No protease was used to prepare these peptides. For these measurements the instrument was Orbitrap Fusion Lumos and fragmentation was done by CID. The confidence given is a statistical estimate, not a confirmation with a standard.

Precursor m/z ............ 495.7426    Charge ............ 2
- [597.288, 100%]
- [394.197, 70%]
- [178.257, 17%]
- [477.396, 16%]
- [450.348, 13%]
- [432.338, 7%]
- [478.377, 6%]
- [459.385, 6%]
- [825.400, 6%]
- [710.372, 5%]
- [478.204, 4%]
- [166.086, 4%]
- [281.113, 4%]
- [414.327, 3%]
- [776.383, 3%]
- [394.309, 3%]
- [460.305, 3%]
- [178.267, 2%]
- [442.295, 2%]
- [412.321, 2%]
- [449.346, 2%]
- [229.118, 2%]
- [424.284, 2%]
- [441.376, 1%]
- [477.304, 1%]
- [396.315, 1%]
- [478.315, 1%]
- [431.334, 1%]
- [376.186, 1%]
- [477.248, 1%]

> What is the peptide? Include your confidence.
DVPDGILDF - near certain, 99%

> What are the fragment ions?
{"y1": 166.086, "internal LD": 229.118, "y2": 281.113, "y3-H2O": 376.186, "y3": 394.197, "b6": 597.288, "b7": 710.372, "y7": 776.383, "b8": 825.400}

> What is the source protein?
Transmembrane and coiled-coil domain protein 3 (TMCC3, Q9ULS5), residues 53 to 61.

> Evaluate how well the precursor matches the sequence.
A theoretical m/z of 495.7426 puts the error at +0.1 ppm.